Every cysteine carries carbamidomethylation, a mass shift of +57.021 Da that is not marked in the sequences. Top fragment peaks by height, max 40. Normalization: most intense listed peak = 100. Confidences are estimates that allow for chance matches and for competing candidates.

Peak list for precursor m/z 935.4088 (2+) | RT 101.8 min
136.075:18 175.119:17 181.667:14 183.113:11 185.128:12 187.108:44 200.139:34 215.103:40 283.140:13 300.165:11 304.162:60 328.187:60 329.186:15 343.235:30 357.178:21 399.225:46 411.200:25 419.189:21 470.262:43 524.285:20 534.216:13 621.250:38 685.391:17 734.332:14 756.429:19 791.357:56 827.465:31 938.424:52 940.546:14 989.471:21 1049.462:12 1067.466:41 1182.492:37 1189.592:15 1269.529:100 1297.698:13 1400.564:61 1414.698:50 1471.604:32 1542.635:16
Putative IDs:
- DVIAAMSDEFGLSDDER, probability 99%
Calculated mass: 1868.8098 Da
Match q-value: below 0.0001
Source protein: Probable restriction system protein Mrr (mrr, I6Y9K2)
Position in protein: 27-43
Taxon: Mycobacterium tuberculosis
Measured neutral mass: 1868.803 Da
Stretches of unproven order: D1-V2
Peaks accounted for: 175.119 y_1; 185.128 int IA; 187.108 a_2; 215.103 b_2; 304.162 y_2; 328.187 b_3; 399.225 b_4; 419.189 y_3; 470.262 b_5; 534.216 y_4; 621.250 y_5; 734.332 y_6; 791.357 y_7; 938.424 y_8; 1049.462 y_9-H2O; 1067.466 y_9; 1182.492 y_10; 1269.529 y_11; 1400.564 y_12; 1471.604 y_13; 1542.635 y_14

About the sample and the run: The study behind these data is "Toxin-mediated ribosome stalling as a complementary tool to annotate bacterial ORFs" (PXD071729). Sample from Mycobacterium tuberculosis H37Rv. The sample was digested using trypsin. MS instrument: Orbitrap Eclipse.